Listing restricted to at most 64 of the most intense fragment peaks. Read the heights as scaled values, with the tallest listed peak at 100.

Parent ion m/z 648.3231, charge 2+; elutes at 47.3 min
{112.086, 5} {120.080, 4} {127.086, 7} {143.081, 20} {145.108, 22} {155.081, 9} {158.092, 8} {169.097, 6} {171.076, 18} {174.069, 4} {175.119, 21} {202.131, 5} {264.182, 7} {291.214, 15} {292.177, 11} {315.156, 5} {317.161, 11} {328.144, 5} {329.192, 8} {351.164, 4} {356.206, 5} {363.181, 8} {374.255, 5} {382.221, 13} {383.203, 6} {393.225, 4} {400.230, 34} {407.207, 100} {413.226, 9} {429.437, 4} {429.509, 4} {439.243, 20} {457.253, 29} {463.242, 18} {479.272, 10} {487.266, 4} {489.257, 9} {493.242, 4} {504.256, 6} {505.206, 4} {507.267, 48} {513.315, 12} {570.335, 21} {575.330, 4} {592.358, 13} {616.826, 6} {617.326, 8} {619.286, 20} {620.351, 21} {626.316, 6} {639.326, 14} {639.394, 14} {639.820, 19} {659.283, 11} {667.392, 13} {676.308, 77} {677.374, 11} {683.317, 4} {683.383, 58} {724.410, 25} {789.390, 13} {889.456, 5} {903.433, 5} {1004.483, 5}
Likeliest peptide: [iTRAQ4plex]-FTNIGPDTMR (0.90)
Modifications: an iTRAQ 4-plex tag on the N-terminus
Molecular formula: C53[13C]3H90N15[15N]O17S
Precursor mass error: -11.2 ppm
Explained intensity: 52%
Cleavages seen: 7 of 9
Source protein: Fibronectin (FN1, P02751)
Protein positions: 1366-1375
Species: Homo sapiens
Measured neutral mass: 1294.632 Da
Residues whose order the peaks leave open: P6-D7, T8-M9
Identified fragments: 175.12 y1; 407.21 y3; 619.29 y5; 676.31 y6; 789.39 y7; 903.43 y8; 1004.48 y9; 292.18 b1; 393.23 b2; 507.27 b3; 620.35 b4; 677.37 b5; 889.46 b7; 158.09 y1-NH3; 505.21 y4-NH3; 659.28 y6-NH3; 489.26 b3-H2O; 264.18 a1; 479.27 a3; 592.36 a4; 639.33 prec-H2O^2; 639.82 prec-NH3^2; 127.09 internal GP-CO; 155.08 internal GP; 112.09 Imm-R-NH3; 120.08 Imm-F; 145.11 whole tag

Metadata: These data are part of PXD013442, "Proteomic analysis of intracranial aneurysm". The sample was taken from Homo sapiens. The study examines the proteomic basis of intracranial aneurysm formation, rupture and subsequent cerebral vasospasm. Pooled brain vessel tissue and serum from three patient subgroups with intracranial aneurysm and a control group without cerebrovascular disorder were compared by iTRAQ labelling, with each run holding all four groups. Experimental condition: material: brain vessel tissue; groups in itraq mix: control and three intracranial aneurysm subgroups (pooled). The proteins underwent trypsin digestion. The measurements used LTQ Orbitrap as the mass spectrometer and HCD for fragmentation.